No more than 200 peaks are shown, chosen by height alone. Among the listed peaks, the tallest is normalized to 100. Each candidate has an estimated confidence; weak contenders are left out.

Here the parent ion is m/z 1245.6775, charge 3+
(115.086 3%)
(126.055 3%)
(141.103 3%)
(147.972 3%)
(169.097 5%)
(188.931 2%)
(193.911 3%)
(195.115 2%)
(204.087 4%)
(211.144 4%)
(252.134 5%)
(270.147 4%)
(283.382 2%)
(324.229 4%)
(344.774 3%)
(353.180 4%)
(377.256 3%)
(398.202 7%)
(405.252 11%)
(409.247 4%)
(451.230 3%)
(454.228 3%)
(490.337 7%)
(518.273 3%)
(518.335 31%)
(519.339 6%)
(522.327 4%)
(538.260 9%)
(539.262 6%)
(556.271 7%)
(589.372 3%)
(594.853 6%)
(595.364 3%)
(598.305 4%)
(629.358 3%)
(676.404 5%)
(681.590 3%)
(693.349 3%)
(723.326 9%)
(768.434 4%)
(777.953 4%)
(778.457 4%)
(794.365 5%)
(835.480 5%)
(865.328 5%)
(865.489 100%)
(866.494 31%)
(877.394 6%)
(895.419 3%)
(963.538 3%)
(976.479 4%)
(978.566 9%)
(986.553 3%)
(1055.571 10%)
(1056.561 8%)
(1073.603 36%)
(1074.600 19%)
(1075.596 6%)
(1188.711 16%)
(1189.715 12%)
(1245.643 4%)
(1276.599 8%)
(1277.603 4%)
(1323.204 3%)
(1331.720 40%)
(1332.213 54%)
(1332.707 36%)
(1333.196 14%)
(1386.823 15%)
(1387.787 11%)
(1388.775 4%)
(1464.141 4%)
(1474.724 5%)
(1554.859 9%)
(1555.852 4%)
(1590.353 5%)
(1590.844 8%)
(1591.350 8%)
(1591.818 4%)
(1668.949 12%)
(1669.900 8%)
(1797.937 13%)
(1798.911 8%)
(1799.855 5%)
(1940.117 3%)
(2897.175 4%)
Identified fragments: y8 768.434 | y9 +P 865.489 | y10 +L 978.566 | y12 +PL 1188.711 | y12^2 594.853 | y14 +PT 1386.823 | y16^2 +PA 777.953 | y18 +GG 1668.949 | y21 +ATV 1940.117 | y29^2 1331.720 | y34^2 1590.353 | b6 556.271 | b11 1073.603 | y29-NH3^2 1323.204 | b6-H2O 538.260 | b11-H2O 1055.571 | b11-NH3 1056.561 | internal PA-CO 141.103 | internal PA 169.097 | internal PP 195.115 | internal PL 211.144 | internal PAT-H2O 252.134 | internal PAT 270.147 | internal PLL 324.229 | internal PPSA 353.180 | internal PATQ 398.202 | internal PPPL 405.252 | internal PTPL 409.247 | internal PPSAT 454.228 | internal PPPLL 518.335 | internal PTPLL 522.327 | internal PPPLL M+1 519.339 | y16^2 M+1 778.457 | y9 M+1 866.494 | b11 M+1 1074.600 | b11 M+2 1075.596 | y12 M+1 1189.715 | y29^2 M+1 1332.213 | y29^2 M+2 1332.707 | y34^2 M+1 1590.844 | y34^2 M+2 1591.350
Peptide: ASPATQPPPLLPPSATGPDATVGGPAPTPLLPPSATASVK(+8) - 90%
Mods: a heavy SILAC label on K40
Chemical formula: C162[13C]6H272N40[15N]2O53
Theoretical neutral mass: 3734.0022 Da
Mass error: +2.3 ppm
Order not fixed by the main ion series: A1-Q6, P7-L11, P12-D19, A20-V22, P25-A26, P27-T28, P29-L30, P33-K40

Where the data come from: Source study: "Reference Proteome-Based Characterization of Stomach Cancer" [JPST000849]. Organism: Homo sapiens. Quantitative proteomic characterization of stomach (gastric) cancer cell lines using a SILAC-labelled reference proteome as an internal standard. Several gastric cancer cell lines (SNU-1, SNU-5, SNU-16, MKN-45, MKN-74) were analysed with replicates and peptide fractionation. Sample conditions: strain: SNU-1; material: cells; health: stomach cancer; fraction: fraction 7. Proteolysis: trypsin. Note that the data were acquired on Q Exactive with HCD fragmentation.